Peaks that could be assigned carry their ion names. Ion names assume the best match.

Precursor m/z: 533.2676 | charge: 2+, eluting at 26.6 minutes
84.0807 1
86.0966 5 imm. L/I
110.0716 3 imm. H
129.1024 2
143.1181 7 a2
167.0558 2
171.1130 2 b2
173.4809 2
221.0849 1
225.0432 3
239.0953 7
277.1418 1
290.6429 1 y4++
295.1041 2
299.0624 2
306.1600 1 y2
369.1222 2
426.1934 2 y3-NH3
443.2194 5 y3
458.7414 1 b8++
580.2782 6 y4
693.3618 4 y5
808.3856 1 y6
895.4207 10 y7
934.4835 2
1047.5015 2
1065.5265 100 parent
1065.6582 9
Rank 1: GLSDIHHRM [0.99]
Mods: none; Bonds covered: 7 of 8; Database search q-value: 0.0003; Organism: Homo sapiens; Stretches of unproven order: G1-L2

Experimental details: Sample from Homo sapiens. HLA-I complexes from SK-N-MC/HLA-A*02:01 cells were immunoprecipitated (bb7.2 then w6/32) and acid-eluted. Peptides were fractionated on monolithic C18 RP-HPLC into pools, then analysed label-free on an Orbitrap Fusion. Sample conditions: run type: fraction series; strain: SK-N-MC expressing HLA-A*02:01; material: cells; health: Ewing sarcoma; treatment: untreated; extract: HLA class I peptides (bb7.2 immunoprecipitation); fraction: 3. Digestion enzyme: none used. Which instrument? Orbitrap Fusion.